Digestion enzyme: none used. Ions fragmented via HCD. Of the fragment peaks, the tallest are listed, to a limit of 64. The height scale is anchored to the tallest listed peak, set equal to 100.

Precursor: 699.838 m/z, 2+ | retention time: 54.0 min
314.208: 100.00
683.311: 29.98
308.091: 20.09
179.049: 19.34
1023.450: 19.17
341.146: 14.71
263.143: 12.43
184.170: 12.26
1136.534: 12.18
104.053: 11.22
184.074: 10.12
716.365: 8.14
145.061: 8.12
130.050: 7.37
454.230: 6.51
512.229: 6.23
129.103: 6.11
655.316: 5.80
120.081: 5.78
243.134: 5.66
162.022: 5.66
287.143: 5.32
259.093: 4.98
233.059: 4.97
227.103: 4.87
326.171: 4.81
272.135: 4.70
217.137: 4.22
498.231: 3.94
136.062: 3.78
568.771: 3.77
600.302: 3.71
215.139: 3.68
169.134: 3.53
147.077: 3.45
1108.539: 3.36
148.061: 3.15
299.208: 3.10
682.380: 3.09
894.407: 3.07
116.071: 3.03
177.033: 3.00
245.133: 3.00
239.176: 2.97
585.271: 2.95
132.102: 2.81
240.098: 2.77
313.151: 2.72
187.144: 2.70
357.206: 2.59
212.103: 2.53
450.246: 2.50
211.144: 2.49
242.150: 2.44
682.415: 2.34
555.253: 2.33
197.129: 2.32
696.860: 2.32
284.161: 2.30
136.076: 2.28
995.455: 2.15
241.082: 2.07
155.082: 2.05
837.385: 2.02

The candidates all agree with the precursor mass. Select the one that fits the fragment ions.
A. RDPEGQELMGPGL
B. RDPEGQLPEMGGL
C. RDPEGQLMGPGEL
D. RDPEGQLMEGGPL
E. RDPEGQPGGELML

Candidate E: RDPEGQPGGELML.

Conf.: near certain, 99%
Assignments:
y1+ +L	132.102
y2+ +M	263.143
y7+	716.365
b2+ +RD	272.135
b4+ +PE	498.231
b5+ +G	555.253
b6+ +Q	683.311
b8+ +PG	837.385
b9+ +G	894.407
b10+ +E	1023.450
b10++	512.229
b11+ +L	1136.534
b11++	568.771
y2-H2O+	245.133
a6+	655.316
a10+	995.455
a11+	1108.539
internal PGG	212.103
internal PGGE	341.146
internal PGGEL	454.230
internal PGGELM	585.271
imm(M)	104.053